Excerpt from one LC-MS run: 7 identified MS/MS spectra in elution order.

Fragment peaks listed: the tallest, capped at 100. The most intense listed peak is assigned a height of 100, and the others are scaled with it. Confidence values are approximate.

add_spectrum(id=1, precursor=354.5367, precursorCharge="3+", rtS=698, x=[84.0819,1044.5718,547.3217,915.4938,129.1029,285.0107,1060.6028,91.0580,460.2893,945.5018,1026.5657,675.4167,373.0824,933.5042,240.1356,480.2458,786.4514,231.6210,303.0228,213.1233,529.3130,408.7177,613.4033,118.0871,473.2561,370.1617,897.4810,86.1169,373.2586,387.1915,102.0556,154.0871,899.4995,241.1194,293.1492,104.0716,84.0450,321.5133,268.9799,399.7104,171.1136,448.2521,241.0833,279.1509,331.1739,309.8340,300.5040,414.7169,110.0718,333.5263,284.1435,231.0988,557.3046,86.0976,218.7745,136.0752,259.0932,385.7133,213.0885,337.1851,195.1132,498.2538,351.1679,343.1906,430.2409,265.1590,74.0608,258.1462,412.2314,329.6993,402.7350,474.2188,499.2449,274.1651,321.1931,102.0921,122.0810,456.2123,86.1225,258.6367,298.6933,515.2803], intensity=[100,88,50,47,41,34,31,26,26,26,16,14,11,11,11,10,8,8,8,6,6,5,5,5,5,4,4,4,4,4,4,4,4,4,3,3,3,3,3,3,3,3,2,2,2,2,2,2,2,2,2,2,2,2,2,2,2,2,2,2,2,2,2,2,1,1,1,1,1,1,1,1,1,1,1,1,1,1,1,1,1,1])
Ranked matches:
  KEEKSKGQK [almost certain]
Modifications: none
Explained intensity: 49%
Backbone bonds with an ion: 6 of 8
Precursor neutral mass: 1060.588 Da
Fragment annotation: 74.0608 = y1(2+) | 460.2893 = y4 | 547.3217 = y5 | 274.1651 = y5(2+) | 675.4167 = y6 | 402.7350 = y7(2+) | 933.5042 = y8 | 258.1462 = b2 | 387.1915 = b3 | 515.2803 = b4 | 915.4938 = b8 | 129.1029 = y1-H2O | 529.3130 = y5-H2O | 265.1590 = y5-H2O(2+) | 329.6993 = y6-NH3(2+) | 786.4514 = y7-H2O | 240.1356 = b2-H2O | 241.1194 = b2-NH3 | 370.1617 = b3-NH3 | 498.2538 = b4-NH3 | 293.1492 = b5-NH3(2+) | 897.4810 = b8-H2O | 474.2188 = internal EEKS | 84.0450 = imm. E-H2O | 84.0819 = imm. K-NH3 | 102.0556 = imm. E

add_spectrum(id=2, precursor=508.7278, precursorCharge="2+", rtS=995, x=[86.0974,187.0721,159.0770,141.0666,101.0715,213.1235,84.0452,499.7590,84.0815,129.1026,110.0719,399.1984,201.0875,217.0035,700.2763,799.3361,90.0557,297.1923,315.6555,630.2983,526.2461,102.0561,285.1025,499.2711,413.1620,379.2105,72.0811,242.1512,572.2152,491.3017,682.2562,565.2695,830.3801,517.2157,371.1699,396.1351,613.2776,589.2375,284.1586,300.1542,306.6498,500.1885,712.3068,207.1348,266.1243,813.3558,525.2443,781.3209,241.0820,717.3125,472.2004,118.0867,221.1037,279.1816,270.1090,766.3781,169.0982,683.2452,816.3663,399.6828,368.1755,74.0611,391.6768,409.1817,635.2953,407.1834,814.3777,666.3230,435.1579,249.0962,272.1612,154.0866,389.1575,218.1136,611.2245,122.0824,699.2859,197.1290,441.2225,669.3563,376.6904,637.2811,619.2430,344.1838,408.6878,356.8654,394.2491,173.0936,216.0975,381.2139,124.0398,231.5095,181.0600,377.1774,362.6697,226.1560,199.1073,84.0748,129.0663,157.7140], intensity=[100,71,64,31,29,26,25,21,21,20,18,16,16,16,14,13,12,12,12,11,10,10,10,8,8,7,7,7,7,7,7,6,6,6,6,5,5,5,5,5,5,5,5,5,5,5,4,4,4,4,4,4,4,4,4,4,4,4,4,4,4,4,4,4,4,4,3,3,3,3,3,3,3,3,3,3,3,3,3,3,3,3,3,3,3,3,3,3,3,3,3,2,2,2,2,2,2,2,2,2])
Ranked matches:
  GEIQHM[Oxidation]SQA [almost certain]
Modifications: oxidation on M6
Explained intensity: 56%
Backbone bonds with an ion: 7 of 8
Precursor neutral mass: 1015.441 Da
Fragment annotation: 90.0557 = y1 | 218.1136 = y2 | 589.2375 = y5 | 830.3801 = y7 | 187.0721 = b2 | 300.1542 = b3 | 565.2695 = b5 | 712.3068 = b6 | 799.3361 = b7 | 201.0875 = y2-NH3 | 435.1579 = y4-NH3 | 525.2443 = y5-CH4SO | 572.2152 = y5-NH3 | 699.2859 = y6-H2O | 700.2763 = y6-NH3 | 766.3781 = y7-CH4SO | 813.3558 = y7-NH3 | 407.1834 = y7-NH3(2+) | 781.3209 = b7-H2O | 159.0770 = a2 | 272.1612 = a3 | 216.0975 = internal SQ | 242.1512 = internal IQ | 266.1243 = internal QH | 285.1025 = internal HM[Oxidation] | 379.2105 = internal IQH | 413.1620 = internal QHM[Oxidation] | 500.1885 = internal QHM[Oxidation]S | 526.2461 = internal IQHM[Oxidation] | 84.0452 = imm. E-H2O | 86.0974 = imm. L/I | 101.0715 = imm. Q | 102.0561 = imm. E | 110.0719 = imm. H

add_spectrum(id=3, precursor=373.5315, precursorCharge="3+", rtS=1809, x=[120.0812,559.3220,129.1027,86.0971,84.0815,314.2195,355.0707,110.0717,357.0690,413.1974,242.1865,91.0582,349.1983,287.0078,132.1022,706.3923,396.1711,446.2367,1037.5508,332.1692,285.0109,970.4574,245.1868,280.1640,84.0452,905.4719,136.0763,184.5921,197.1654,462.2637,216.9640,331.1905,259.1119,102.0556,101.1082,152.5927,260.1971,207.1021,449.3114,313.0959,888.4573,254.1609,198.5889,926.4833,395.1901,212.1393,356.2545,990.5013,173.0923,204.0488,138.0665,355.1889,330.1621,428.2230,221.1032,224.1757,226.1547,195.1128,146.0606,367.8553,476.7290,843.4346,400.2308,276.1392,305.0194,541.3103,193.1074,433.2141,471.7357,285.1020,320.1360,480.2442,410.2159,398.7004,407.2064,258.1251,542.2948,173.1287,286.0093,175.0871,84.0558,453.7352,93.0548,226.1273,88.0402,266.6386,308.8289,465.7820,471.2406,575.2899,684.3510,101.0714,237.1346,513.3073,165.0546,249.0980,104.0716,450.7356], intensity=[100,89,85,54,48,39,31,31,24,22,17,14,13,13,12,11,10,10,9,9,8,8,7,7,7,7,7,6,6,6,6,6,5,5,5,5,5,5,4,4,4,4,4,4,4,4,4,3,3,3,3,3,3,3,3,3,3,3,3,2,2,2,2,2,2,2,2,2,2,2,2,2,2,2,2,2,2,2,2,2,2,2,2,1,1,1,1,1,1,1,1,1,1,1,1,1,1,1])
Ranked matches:
  KM[Oxidation]HFPRSSL [almost certain]
Modifications: oxidation on M2
Explained intensity: 53%
Backbone bonds with an ion: 8 of 8
Precursor neutral mass: 1117.573 Da
Fragment annotation: 132.1022 = y1 | 462.2637 = y4 | 559.3220 = y5 | 280.1640 = y5(2+) | 706.3923 = y6 | 843.4346 = y7 | 990.5013 = y8 | 276.1392 = b2 | 413.1974 = b3 | 207.1021 = b3(2+) | 407.2064 = b6(2+) | 450.7356 = b7(2+) | 541.3103 = y5-H2O | 542.2948 = y5-NH3 | 926.4833 = y8-CH4SO | 212.1393 = b2-CH4SO | 258.1251 = b2-H2O | 259.1119 = b2-NH3 | 349.1983 = b3-CH4SO | 395.1901 = b3-H2O | 396.1711 = b3-NH3 | 198.5889 = b3-NH3(2+) | 398.7004 = b6-NH3(2+) | 970.4574 = b8-NH3 | 101.1082 = a1 | 367.8553 = precursor-NH3(3+) | 254.1609 = internal PR | 285.1020 = internal M[Oxidation]H | 428.2230 = internal PRSS | 84.0815 = imm. K-NH3 | 86.0971 = imm. L/I | 110.0717 = imm. H | 120.0812 = imm. F

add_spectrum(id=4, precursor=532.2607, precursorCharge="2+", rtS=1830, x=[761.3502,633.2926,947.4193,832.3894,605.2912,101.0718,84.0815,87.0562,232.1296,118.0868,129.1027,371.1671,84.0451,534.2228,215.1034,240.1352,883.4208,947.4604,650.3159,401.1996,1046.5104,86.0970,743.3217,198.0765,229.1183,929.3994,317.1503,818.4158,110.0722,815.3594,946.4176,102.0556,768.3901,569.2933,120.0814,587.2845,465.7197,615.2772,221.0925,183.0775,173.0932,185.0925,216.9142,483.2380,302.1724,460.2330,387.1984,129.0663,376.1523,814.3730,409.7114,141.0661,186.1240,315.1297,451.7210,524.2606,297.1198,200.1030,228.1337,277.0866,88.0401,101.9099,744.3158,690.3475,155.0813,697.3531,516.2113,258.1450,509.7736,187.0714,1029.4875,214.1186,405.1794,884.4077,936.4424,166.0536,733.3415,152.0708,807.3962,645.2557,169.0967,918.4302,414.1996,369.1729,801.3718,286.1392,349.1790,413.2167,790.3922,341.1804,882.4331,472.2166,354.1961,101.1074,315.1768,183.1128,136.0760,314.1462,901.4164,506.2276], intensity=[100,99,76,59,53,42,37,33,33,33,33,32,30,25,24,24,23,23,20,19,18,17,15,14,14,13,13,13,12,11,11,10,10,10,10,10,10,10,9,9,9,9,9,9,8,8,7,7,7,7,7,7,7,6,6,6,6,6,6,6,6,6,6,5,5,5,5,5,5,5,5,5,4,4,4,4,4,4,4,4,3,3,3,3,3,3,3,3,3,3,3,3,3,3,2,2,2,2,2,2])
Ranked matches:
  KEM[Oxidation]EVQANV [almost certain]
Modifications: oxidation on M3
Explained intensity: 50%
Backbone bonds with an ion: 7 of 8
Precursor neutral mass: 1062.507 Da
Fragment annotation: 118.0868 = y1 | 232.1296 = y2 | 258.1450 = b2 | 405.1794 = b3 | 534.2228 = b4 | 633.2926 = b5 | 317.1503 = b5(2+) | 761.3502 = b6 | 832.3894 = b7 | 214.1186 = y2-H2O | 215.1034 = y2-NH3 | 286.1392 = y3-NH3 | 413.2167 = y4-H2O | 414.1996 = y4-NH3 | 240.1352 = b2-H2O | 341.1804 = b3-CH4SO | 516.2113 = b4-H2O | 569.2933 = b5-CH4SO | 615.2772 = b5-H2O | 697.3531 = b6-CH4SO | 768.3901 = b7-CH4SO | 814.3730 = b7-H2O | 815.3594 = b7-NH3 | 882.4331 = b8-CH4SO | 929.3994 = b8-NH3 | 101.1074 = a1 | 506.2276 = a4 | 314.1462 = internal QAN | 376.1523 = internal M[Oxidation]EV | 84.0451 = imm. E-H2O | 84.0815 = imm. K-NH3 | 87.0562 = imm. N | 101.0718 = imm. Q | 102.0556 = imm. E

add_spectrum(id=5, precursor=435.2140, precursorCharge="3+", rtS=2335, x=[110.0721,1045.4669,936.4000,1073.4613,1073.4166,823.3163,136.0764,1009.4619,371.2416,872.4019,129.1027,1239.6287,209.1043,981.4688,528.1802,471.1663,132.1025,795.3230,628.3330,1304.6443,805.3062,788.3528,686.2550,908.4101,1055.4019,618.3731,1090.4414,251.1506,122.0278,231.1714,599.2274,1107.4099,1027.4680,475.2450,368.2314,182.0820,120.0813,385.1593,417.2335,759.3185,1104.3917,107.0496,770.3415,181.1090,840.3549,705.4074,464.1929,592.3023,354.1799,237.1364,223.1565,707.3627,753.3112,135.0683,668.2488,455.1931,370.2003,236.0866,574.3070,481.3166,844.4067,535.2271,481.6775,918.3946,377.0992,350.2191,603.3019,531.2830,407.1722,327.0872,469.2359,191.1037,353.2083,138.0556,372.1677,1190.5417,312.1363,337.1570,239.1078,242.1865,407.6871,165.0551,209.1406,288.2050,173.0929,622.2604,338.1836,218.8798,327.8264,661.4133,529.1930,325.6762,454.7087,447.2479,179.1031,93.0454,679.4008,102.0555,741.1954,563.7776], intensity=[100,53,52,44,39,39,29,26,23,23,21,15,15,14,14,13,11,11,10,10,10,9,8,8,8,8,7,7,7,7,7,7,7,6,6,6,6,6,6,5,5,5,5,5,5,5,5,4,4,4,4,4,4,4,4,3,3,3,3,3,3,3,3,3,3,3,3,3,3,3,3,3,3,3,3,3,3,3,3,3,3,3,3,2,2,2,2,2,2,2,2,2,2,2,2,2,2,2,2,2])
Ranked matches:
  HAM[Oxidation]DGASHLHVL [almost certain]
Modifications: oxidation on M3
Explained intensity: 58%
Backbone bonds with an ion: 8 of 11
Precursor neutral mass: 1302.620 Da
Fragment annotation: 132.1025 = y1 | 231.1714 = y2 | 368.2314 = y3 | 481.3166 = y4 | 618.3731 = y5 | 705.4074 = y6 | 353.2083 = y6(2+) | 417.2335 = y8(2+) | 209.1043 = b2 | 471.1663 = b4 | 236.0866 = b4(2+) | 599.2274 = b6 | 686.2550 = b7 | 823.3163 = b8 | 936.4000 = b9 | 1073.4613 = b10 | 350.2191 = y3-H2O | 464.1929 = b5-CH4SO | 535.2271 = b6-CH4SO | 622.2604 = b7-CH4SO | 668.2488 = b7-H2O | 759.3185 = b8-CH4SO | 805.3062 = b8-H2O | 872.4019 = b9-CH4SO | 918.3946 = b9-H2O | 1009.4619 = b10-CH4SO | 181.1090 = a2 | 795.3230 = a8 | 908.4101 = a9 | 1045.4669 = a10 | 209.1406 = internal HV-CO | 223.1565 = internal HL-CO | 237.1364 = internal HV | 251.1506 = internal HL | 338.1836 = internal SHL | 475.2450 = internal SHLH | 110.0721 = imm. H

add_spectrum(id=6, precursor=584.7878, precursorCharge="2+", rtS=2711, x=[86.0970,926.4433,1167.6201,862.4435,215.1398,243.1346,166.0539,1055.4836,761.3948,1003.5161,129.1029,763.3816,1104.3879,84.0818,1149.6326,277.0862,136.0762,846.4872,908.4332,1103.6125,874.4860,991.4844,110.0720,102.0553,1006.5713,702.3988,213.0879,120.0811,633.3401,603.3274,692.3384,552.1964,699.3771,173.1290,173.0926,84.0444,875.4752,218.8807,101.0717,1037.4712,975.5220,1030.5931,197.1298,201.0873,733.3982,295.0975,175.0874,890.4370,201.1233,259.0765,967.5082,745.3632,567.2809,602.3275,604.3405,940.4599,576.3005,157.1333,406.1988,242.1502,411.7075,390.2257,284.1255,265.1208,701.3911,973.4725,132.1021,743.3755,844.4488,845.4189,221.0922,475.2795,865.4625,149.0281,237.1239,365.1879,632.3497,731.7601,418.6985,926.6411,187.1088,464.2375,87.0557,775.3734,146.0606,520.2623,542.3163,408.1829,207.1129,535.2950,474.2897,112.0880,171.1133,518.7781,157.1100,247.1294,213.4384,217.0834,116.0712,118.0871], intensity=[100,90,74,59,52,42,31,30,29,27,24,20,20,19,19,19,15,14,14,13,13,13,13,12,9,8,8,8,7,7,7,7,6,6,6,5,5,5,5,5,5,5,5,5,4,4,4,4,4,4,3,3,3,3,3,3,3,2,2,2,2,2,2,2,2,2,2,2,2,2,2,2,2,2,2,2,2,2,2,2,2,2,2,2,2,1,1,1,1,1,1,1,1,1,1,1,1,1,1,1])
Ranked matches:
  IEYARQLEM[Oxidation] [almost certain]
Modifications: oxidation on M9
Explained intensity: 64%
Backbone bonds with an ion: 8 of 8
Precursor neutral mass: 1167.561 Da
Fragment annotation: 166.0539 = y1 | 295.0975 = y2 | 408.1829 = y3 | 692.3384 = y5 | 763.3816 = y6 | 926.4433 = y7 | 1055.4836 = y8 | 243.1346 = b2 | 406.1988 = b3 | 633.3401 = b5 | 761.3948 = b6 | 874.4860 = b7 | 1003.5161 = b8 | 277.0862 = y2-H2O | 699.3771 = y6-CH4SO | 745.3632 = y6-H2O | 862.4435 = y7-CH4SO | 908.4332 = y7-H2O | 991.4844 = y8-CH4SO | 1037.4712 = y8-H2O | 743.3755 = b6-H2O | 215.1398 = a2 | 733.3982 = a6 | 846.4872 = a7 | 242.1502 = internal QL | 84.0444 = imm. E-H2O | 86.0970 = imm. L/I | 101.0717 = imm. Q | 102.0553 = imm. E | 112.0880 = imm. R-NH3 | 136.0762 = imm. Y

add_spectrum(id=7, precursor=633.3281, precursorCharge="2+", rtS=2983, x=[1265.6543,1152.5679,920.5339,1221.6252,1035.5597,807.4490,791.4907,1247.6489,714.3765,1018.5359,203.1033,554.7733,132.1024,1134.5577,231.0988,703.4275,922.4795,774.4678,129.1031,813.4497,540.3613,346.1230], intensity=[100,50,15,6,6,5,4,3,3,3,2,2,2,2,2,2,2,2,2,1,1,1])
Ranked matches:
  TEDEAYLRRI [highly likely]
Modifications: none
Explained intensity: 66%
Backbone bonds with an ion: 4 of 9
Precursor neutral mass: 1264.642 Da
Fragment annotation: 132.1024 = y1 | 791.4907 = y6 | 920.5339 = y7 | 1035.5597 = y8 | 231.0988 = b2 | 346.1230 = b3 | 1134.5577 = b9 | 540.3613 = y4-NH3 | 703.4275 = y5-NH3 | 774.4678 = y6-NH3 | 1018.5359 = y8-NH3 | 203.1033 = a2 | 1265.6543 = precursor

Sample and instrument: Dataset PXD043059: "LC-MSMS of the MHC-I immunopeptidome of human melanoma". Sample: Homo sapiens. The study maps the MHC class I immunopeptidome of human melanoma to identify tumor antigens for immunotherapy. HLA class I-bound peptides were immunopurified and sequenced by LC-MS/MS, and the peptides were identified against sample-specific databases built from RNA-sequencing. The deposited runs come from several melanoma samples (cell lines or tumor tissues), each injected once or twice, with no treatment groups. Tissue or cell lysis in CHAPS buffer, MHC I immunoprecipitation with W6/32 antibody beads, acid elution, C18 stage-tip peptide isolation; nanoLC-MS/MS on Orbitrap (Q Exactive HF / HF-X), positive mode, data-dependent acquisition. The peptides went into the measurement without being digested by a protease.